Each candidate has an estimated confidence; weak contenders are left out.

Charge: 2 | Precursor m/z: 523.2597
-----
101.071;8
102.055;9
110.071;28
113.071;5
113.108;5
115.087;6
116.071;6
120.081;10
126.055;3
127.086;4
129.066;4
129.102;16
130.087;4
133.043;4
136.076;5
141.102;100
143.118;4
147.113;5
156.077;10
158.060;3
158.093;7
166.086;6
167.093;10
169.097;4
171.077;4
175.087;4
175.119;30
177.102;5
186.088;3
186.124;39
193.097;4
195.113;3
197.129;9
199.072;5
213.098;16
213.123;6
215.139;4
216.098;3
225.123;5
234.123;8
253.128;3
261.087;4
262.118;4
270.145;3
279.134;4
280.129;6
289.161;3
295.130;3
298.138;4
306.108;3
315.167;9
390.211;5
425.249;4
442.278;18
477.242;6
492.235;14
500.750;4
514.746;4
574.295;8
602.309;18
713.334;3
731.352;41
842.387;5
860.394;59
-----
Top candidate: (cam)-KEEC(cam)PAVR [leaning]; else K(cam)EEC(cam)PAVR [doubtful]
Positional isomers that this scan does not fully resolve.
Source protein: Protein disulfide-isomerase (P4HB, P07237)
Protein's organism: Homo sapiens
What each peak is for the first candidate:
y1	175.119
y4	442.278
y5	602.309
y6	731.352
y7	860.394
b1	186.124
b2	315.167
y1-NH3	158.093
y4-NH3	425.249
y6-H2O	713.334
y7-H2O	842.387
b2-NH3	298.138
prec-NH3^2	514.746
immonium E	102.055
immonium C(cam)	133.043

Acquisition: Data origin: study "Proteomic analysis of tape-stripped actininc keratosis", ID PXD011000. The sample material stems from Homo sapiens. The sample: material: skin stratum corneum (tape strip); clinical group: actinic keratosis lesion. The digesting enzyme was trypsin. These are HCD spectra acquired on Q Exactive.